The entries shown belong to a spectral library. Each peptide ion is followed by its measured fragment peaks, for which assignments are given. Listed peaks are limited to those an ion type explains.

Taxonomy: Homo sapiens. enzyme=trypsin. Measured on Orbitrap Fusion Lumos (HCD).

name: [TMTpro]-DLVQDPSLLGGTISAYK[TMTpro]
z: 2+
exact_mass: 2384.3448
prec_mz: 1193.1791
#Mass	Rel. Int.	ion
305.215	13	intact tag
411.260	5	int(PSLL)
420.241	40	b1
451.320	43	y1
505.331	5	a2
533.326	28	b2
604.400	10	a3
614.384	24	y2
632.394	37	b3
685.421	17	y3
760.453	22	b4
772.453	42	y4
875.480	100	b5
885.539	7	y5
986.586	4	y6
987.587	5	y6 13C
1043.606	10	y7
1059.565	6	b7
1060.569	8	b7 13C
1100.627	32	y8
1144.653	4	a8
1172.648	12	b8
1184.678	11	precursor-17^2+
1213.714	14	y9
1285.733	11	b9
1286.738	12	b9 13C
1493.867	7	y12-17
1510.879	40	y12
1511.884	65	y12 13C
1625.904	6	y13
1626.910	7	y13 13C
1683.921	5	b14-17
1754.959	10	b15-17
Conf.: 99%

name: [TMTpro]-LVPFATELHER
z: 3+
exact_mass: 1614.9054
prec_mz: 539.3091
#Mass	Rel. Int.	ion
110.071	3	Imm-H
120.081	1	Imm-F
175.119	9	y1
203.103	2	int(TE-28)
217.133	12	int(PF-28)
221.114	4	y3^2+
231.097	2	int(TE)
245.128	6	int(PF)
251.150	1	int(LH)
267.109	2	int(HE)
277.655	2	y4^2+
304.161	3	y2
305.214	3	intact tag
316.165	4	int(PFA)
333.172	2	y5-18^2+
342.178	1	y5^2+
380.193	2	int(ELH)
390.304	7	a1
392.701	2	y6^2+
418.299	47	b1
424.194	4	y3-17
428.219	1	y7^2+
441.220	11	y3
489.372	4	a2
501.754	1	y8^2+
517.367	100	b2
550.279	2	y9^2+
550.784	2	y9^2+ 13C
554.304	18	y4
665.336	2	y5-18
683.347	12	y5
733.492	2	a4
761.488	9	b4
767.370	1	y6-17
784.395	25	y6
832.526	3	b5
837.421	3	y7-18
855.432	28	y7
984.489	3	y8-18
1002.500	12	y8
1081.542	2	y9-18
1099.553	9	y9
Conf.: 99%

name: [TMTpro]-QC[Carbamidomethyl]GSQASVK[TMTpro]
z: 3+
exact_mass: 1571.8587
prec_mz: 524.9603
#Mass	Rel. Int.	ion
198.088	5	int(SQ-18)
216.098	5	int(SQ)
305.215	8	intact tag
405.279	3	a1
409.757	3	y5-18^2+
433.274	42	b1
451.321	100	y1
550.390	36	y2
565.310	4	a2
593.305	19	b2
619.411	3	y3-18
637.422	50	y3
650.326	35	b3
690.448	5	y4-18
708.459	25	y4
709.363	7	a4
719.348	19	b4-18
737.358	29	b4
819.492	3	y5-17
837.421	3	a5
847.406	3	b5-18
865.417	15	b5
936.454	5	b6
1005.475	12	b7-18
1023.486	3	b7
Conf.: 99%

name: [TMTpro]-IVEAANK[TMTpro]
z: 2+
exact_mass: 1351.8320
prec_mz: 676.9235
#Mass	Rel. Int.	ion
305.214	39	intact tag
390.304	37	a1
418.299	100	b1
451.320	33	y1
517.367	47	b2
565.363	41	y2
618.415	8	a3
636.400	39	y3
646.410	52	b3
667.918	8	precursor-18^2+
668.411	15	precursor-17^2+
707.437	47	y4
717.447	41	b4
788.484	39	b5
818.469	8	y5-18
836.479	46	y5
902.526	24	b6
935.548	72	y6
Conf.: 99%

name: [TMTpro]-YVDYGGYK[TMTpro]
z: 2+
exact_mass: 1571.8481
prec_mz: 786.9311
#Mass	Rel. Int.	ion
305.214	55	intact tag
440.283	41	a1
451.320	83	y1
468.278	83	b1
539.351	15	a2
567.346	36	b2
614.384	12	y2
671.406	27	y3
682.373	100	b3
728.426	43	y4
845.436	23	b4
891.490	53	y5
902.461	18	b5
959.481	12	b6
1006.519	25	y6
1105.584	18	y7
Conf.: 99%